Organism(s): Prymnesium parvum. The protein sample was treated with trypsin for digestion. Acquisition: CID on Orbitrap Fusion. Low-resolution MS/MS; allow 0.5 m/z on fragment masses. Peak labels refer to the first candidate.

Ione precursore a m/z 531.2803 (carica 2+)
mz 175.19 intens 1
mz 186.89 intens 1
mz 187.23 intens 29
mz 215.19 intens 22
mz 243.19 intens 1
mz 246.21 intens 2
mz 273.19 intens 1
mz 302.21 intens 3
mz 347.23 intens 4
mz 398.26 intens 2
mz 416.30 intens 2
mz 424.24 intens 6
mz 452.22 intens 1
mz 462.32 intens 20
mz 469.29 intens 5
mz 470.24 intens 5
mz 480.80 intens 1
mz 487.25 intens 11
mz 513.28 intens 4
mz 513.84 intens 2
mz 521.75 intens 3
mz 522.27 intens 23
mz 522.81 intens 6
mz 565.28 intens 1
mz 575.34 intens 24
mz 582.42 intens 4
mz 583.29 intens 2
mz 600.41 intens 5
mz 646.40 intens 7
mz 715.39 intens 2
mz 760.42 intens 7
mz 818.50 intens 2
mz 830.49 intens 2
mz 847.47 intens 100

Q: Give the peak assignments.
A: y1 +R (175.19), y2 +A (246.21), y3 +T (347.23), y4 +D (462.32), y5 +I (575.34), b5 (487.25), b6 +I (600.41), b7 +D (715.39), b5-H2O (469.29), b5-NH3 (470.24), b6-H2O (582.42), precursor-H2O 2+ (522.27)

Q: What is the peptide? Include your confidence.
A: SAAKEIDTAR
Probability: 0.99